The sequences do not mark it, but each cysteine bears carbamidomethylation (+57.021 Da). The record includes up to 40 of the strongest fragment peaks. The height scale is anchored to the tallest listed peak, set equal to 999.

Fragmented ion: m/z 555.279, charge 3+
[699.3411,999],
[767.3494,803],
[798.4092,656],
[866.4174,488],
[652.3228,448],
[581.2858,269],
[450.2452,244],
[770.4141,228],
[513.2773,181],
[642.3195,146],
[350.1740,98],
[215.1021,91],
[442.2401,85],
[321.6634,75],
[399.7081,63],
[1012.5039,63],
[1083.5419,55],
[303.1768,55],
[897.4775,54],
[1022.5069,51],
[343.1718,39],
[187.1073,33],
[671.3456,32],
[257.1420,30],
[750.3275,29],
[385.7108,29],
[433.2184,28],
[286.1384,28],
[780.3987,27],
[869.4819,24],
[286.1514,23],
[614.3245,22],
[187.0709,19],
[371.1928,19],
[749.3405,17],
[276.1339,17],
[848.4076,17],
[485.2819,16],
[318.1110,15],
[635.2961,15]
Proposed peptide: RADVAEGVVDAMFQR - firm, 99%
Chemical formula: C70H114N22O23S; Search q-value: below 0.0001; From protein: Putative integral membrane protein (CTHT_0001930, G0RZ72); Organism: Chaetomium thermophilum; Observed mass: 1662.815 Da; Stretches of unproven order: R1-D3, Q14-R15
Peak annotations:
303.1768,y2
450.2452,y3
581.2858,y4
652.3228,y5
767.3494,y6
866.4174,y7
1022.5069,y9
343.1718,b3
442.2401,b4
513.2773,b5
257.1420,b5^2
642.3195,b6
321.6634,b6^2
699.3411,b7
350.1740,b7^2
798.4092,b8
399.7081,b8^2
897.4775,b9
1012.5039,b10
1083.5419,b11
286.1514,y2-NH3
433.2184,y3-NH3
635.2961,y5-NH3
749.3405,y6-H2O
750.3275,y6-NH3
848.4076,y7-H2O
780.3987,b8-H2O
485.2819,a5
614.3245,a6
671.3456,a7
770.4141,a8
869.4819,a9
187.0709,int. AD
187.1073,int. DV-CO
215.1021,int. DV
276.1339,int. FQ
286.1384,int. ADV
318.1110,int. DAM
371.1928,int. GVVD

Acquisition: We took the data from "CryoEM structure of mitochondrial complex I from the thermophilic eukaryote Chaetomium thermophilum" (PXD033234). In terms of species, the sample is from Thermochaetoides thermophila. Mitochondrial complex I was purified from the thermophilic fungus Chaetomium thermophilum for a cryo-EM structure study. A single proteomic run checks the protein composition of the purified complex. Sample details: material: purified mitochondrial complex I. Proteolytic enzyme: trypsin. Spectra were acquired by HCD fragmentation; the instrument was Orbitrap Fusion Lumos.